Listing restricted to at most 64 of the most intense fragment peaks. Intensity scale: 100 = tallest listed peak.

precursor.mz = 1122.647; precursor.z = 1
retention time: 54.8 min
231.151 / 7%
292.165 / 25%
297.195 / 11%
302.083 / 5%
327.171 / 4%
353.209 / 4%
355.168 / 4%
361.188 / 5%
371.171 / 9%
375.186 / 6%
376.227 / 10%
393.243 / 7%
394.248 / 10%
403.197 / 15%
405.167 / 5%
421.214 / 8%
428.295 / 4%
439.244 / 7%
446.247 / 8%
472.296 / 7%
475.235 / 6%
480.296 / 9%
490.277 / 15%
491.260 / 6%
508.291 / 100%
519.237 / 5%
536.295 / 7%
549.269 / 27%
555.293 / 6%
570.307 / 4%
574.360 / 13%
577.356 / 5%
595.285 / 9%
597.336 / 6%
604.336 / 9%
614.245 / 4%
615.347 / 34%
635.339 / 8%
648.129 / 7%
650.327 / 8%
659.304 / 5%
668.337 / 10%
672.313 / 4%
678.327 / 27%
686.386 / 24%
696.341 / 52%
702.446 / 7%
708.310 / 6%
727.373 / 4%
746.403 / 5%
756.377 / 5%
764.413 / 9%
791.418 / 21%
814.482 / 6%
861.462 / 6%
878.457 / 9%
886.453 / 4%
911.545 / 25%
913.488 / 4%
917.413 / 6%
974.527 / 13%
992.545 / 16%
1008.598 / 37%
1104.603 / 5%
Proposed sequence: NPPKAPWSLL
Confidence in the match: secure, 99%
PTMs: none
Chemical formula: C54H83N13O13
Theoretical neutral mass: 1121.6233 Da
Intensity explained: 45%
Source protein: Signal transducer and activator of transcription 2 (STAT2, P52630)
Residues: 487-496
Stretches of unproven order: P6-W7
Explained peaks:
297.195 → internal-PKA
371.171 → internal-PWS
394.248 → internal-PPKA
480.296 → a5
490.277 → b5-H2O
491.260 → b5-NH3
508.291 → b5
597.336 → y5-H2O
615.347 → y5
686.386 → y6
791.418 → b7
814.482 → y7
878.457 → b8
911.545 → y8
974.527 → b9-NH3
1008.598 → y9
1104.603 → prec-H2O

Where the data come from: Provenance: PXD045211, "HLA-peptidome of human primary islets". In terms of species, the sample is from Homo sapiens. Conditions of this sample: material: pancreatic islets; clinical group: non-diabetic donor; treatment: none (untreated); extract: HLA class I-bound peptides (W6/32 immunoprecipitation). Digestion protocol: none (no protease). Which instrument? timsTOF SCP.